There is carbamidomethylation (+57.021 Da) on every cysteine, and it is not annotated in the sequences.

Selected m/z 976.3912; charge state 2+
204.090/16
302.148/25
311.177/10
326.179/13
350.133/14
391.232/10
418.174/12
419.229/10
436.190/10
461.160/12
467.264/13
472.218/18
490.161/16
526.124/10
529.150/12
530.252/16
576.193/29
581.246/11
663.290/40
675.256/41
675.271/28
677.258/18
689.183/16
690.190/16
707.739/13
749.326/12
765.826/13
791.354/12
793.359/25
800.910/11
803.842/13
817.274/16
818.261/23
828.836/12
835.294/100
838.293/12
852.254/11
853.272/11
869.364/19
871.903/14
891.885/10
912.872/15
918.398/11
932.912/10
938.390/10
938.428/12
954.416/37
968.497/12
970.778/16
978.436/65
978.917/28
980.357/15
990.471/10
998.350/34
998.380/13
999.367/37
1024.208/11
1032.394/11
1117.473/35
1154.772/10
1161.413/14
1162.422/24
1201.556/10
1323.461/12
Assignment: no peptide assigned
Neutral mass: 1950.768 Da

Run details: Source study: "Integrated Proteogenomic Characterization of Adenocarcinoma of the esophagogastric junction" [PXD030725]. The sample analysed here came from Homo sapiens. Conditions of this sample: material: esophagogastric junction tissue. Enzyme: trypsin. For these measurements the instrument was autoflex.